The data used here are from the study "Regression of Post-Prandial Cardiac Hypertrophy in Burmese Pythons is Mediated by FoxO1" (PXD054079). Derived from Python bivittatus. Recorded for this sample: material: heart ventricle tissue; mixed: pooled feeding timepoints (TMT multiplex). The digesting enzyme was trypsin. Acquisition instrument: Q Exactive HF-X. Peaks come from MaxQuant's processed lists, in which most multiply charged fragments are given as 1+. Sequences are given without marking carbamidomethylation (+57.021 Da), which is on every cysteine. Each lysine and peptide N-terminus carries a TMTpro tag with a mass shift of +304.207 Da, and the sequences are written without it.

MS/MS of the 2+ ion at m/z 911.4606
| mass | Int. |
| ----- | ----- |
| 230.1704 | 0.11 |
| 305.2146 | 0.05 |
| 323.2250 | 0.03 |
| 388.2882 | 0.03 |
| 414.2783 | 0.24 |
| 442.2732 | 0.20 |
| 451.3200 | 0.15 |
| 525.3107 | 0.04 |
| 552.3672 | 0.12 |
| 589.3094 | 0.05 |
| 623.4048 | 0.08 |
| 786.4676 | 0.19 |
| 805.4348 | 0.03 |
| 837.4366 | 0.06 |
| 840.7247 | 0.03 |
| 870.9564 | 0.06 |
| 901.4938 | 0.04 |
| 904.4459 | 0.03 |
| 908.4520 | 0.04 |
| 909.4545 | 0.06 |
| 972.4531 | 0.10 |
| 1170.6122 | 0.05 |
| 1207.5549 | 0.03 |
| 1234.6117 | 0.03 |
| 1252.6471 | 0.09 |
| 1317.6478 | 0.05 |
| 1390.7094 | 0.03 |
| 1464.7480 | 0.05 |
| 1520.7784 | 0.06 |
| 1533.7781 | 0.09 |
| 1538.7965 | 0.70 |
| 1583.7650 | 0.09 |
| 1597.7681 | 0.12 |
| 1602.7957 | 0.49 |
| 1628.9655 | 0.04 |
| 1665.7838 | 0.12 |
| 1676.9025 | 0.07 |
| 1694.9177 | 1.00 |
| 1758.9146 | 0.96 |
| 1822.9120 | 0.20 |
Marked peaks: a1 414.2783; b1 442.2732; y4 786.4676; y1 451.3200; y2 552.3672; b6-CH4SO 972.4531; y3 623.4048; intact tag 305.2146; b2 589.3094; b2-CH4SO 525.3107; y5 901.4938
Rank 1: HM(+15.99)GM(+15.99)QDYATK
How sure: high
Not ruled out: none close
Mods: oxidation on M2 and oxidation on M4
Formula: C65[13C]14H126N16[15N]4O24S2
Calculated mass: 1820.9046 Da
Intensity explained: 21%
Cleavages seen: 7 of 9
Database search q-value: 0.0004
Protein: Isocitrate dehydrogenase [NAD] subunit, mitochondrial (IDH3A, A0A9F3QTZ4)
Precursor neutral mass: 1820.907 Da